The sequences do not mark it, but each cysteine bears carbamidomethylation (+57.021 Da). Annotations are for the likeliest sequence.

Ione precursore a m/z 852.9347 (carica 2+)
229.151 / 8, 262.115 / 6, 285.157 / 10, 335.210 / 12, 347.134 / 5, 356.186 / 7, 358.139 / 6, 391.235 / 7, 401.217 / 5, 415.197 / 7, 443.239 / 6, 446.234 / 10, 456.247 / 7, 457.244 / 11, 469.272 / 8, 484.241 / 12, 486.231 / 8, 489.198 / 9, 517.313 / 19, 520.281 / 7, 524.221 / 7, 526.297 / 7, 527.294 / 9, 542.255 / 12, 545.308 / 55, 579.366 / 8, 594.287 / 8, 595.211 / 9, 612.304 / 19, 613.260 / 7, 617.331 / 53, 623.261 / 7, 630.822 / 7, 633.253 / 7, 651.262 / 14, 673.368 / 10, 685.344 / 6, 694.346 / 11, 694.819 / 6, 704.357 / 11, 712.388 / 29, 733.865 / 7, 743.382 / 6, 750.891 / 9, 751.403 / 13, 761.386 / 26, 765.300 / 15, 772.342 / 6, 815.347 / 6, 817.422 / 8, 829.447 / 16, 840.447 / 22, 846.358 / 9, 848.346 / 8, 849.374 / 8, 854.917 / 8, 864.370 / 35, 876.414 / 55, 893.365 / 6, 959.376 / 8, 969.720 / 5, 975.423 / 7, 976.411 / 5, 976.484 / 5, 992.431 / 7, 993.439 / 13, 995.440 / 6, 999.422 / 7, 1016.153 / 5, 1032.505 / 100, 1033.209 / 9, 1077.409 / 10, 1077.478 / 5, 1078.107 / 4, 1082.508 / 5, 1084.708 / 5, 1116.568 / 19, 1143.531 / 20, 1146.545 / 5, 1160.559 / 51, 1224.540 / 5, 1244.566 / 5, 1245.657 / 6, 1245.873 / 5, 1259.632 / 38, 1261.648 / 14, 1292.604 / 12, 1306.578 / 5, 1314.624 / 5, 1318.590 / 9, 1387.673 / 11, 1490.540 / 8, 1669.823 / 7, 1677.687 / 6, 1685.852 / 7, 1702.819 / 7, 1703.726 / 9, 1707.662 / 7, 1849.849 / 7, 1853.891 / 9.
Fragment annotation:
285.157 int. VQG
391.235 y3
446.234 b4
517.313 a5
520.281 y4
527.294 b5-H2O
545.308 b5
617.331 y5
673.368 b6
685.344 y13-H2O(2+)
694.346 y13(2+)
704.357 y6
712.388 b7-H2O
743.382 y7-H2O
750.891 y14(2+)
761.386 y7
829.447 b8
876.414 y8
1032.505 y10
1143.531 y11-NH3
1160.559 y11
1259.632 y12
1314.624 b13
1387.673 y13
Peptide matches:
  GFLQVQGVDGSPEMLK	high, 99%
PTMs: none; Monoisotopic mass: 1703.8553 Da; Precursor mass error: -0.2 ppm; Share of listed intensity explained: 47%; Organism: Mus musculus; Order not shown by the fragments: G1-F2, G7-V8, M14-K16

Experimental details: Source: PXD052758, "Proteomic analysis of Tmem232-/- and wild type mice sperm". Species of origin: Mus musculus. Experimental condition: material: sperm from caudal epididymis; time: 8 weeks old; multiplexed genotypes: Tmem232 knockout and wild type. The digestion used trypsin. These spectra were measured on timsTOF Pro. Charge deconvolution was applied to those fragments whose charge was readable.